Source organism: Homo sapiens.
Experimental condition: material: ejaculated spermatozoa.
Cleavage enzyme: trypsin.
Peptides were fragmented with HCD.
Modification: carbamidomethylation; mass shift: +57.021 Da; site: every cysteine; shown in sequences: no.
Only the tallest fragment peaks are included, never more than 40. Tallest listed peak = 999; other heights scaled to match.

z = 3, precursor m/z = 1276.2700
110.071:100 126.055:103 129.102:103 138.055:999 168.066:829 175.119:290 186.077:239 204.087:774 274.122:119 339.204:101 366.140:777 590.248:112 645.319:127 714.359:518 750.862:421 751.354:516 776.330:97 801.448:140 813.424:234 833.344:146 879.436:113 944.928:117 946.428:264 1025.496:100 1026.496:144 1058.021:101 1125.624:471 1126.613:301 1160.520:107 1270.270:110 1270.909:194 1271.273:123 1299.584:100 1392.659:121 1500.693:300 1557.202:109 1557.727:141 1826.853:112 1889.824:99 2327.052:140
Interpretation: IMRPTDVPDQ(deam)GLLCDLLWSDPDKDVLGWGENDR
Probability correct: 80%
Also possible: IMRPTDVPDQGLLCDLLWSDPDKDVLGWGENDR with an M+1 precursor (confidence 10%)
The extra dalton could be deamidation or an isotope peak.
Organism: Homo sapiens
Peaks accounted for (top candidate):
110.071 100 unassigned
126.055 103 unassigned
129.102 103 unassigned
138.055 999 unassigned
168.066 829 unassigned
175.119 290 y1
186.077 239 unassigned
204.087 774 unassigned
274.122 119 unassigned
339.204 101 unassigned
366.140 777 unassigned
590.248 112 y5
645.319 127 unassigned
714.359 518 b6
750.862 421 y13^2
751.354 516 unassigned
776.330 97 y6
801.448 140 unassigned
813.424 234 b7
833.344 146 y7
879.436 113 unassigned
944.928 117 y16^2
946.428 264 y8
1025.496 100 b9
1026.496 144 unassigned
1058.021 101 y18^2
1125.624 471 unassigned
1126.613 301 unassigned
1160.520 107 y10
1270.270 110 precursor-18^3
1270.909 194 unassigned
1271.273 123 unassigned
1299.584 100 unassigned
1392.659 121 y24-18^2
1500.693 300 y13
1557.202 109 y27^2
1557.727 141 unassigned
1826.853 112 b32^2
1889.824 99 unassigned
2327.052 140 b20